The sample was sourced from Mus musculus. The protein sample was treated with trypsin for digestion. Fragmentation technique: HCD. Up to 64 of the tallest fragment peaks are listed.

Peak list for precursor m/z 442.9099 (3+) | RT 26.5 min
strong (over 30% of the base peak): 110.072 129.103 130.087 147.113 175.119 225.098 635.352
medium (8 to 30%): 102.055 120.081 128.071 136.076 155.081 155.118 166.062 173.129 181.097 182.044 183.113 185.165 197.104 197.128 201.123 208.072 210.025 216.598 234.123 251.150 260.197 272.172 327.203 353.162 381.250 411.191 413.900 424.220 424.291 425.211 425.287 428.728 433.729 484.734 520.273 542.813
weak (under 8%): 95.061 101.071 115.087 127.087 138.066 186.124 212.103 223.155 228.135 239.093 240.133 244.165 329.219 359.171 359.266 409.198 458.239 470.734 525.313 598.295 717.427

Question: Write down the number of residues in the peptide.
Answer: 11 residues long.

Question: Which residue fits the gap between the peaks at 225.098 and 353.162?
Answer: Taking the difference yields 128.064, in agreement with glutamine (Q), residue mass 128.059.

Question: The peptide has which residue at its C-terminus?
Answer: Lysine, i.e. K.

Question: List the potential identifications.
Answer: SHQEKPNFVIK - secure, 99%

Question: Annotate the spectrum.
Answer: [(129.103, "y1-H2O+"), (147.113, "y1+"), (130.087, "y1-NH3+"), (110.072, "imm. H"), (225.098, "b2+"), (120.081, "imm. F"), (413.900, "y10+++"), (260.197, "y2+"), (542.813, "y9-H2O++"), (102.055, "imm. E"), (484.734, "b8++"), (353.162, "b3+"), (197.104, "a2+"), (717.427, "y6+"), (458.239, "internal PNFV"), (359.171, "internal PNF"), (359.266, "y3+"), (101.071, "imm. Q")]